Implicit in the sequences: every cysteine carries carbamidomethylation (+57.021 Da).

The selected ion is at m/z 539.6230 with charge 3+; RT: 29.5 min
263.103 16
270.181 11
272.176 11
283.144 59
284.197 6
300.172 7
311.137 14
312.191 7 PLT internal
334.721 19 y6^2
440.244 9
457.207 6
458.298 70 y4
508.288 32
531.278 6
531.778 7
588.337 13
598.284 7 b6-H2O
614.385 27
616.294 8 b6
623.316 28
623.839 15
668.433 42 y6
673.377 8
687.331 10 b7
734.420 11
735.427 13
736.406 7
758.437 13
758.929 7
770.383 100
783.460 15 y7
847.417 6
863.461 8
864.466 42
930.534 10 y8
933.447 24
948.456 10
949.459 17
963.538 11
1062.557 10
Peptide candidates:
* LTADQSAFDPIPLTK (strong)
Formula: C73H117N17O24
Backbone bonds with an ion: 5 of 14
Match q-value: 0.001
Measured neutral mass: 1615.847 Da

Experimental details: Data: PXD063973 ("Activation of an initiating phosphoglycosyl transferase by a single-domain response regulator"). The sample derives from Myxococcus xanthus DK 1622. Recorded for this sample: strain: DK1622 background; material: cells. The sample was digested using trypsin. Instrument = Orbitrap Exploris 480; fragmentation = HCD.